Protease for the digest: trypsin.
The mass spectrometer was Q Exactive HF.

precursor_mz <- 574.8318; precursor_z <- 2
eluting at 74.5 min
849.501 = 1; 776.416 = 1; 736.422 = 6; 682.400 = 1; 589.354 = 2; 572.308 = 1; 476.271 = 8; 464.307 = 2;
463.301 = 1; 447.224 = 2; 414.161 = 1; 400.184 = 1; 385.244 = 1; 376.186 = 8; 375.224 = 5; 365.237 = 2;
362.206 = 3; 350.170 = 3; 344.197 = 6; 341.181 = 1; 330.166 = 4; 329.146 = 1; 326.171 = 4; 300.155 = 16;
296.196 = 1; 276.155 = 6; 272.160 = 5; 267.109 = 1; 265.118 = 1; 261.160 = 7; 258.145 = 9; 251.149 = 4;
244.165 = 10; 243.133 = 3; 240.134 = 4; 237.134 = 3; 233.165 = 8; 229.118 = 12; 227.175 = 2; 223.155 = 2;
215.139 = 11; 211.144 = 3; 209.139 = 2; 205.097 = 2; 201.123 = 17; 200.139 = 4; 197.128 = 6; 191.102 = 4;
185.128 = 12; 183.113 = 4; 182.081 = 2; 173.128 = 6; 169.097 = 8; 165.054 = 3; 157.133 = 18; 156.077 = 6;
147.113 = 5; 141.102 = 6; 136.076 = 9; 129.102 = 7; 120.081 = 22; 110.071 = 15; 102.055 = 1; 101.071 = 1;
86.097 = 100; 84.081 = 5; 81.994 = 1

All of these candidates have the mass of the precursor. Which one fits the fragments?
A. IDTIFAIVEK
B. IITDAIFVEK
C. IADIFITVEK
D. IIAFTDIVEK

The answer is IADIFITVEK, option C.

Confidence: 99%
Explained peaks: K-NH3 immonium = 84.081, L/I immonium = 86.097, E immonium = 102.055, F immonium = 120.081, y1-H2O = 129.102, y1 = 147.113, a2 = 157.133, int. TV-CO = 173.128, int. TV-H2O = 183.113, b2 = 185.128, int. IT-H2O = 197.128, int. TV = 201.123, int. IT = 215.139, int. DI = 229.118, int. IF-CO = 233.165, y2-H2O = 258.145, int. IF = 261.160, a3 = 272.160, y2 = 276.155, b3 = 300.155, int. TVE = 330.166, int. FIT-H2O = 344.197, int. FIT = 362.206, y3 = 375.224, int. DIF = 376.186, int. ADIF = 447.224, y4 = 476.271, y5 = 589.354, y6 = 736.422, y7 = 849.501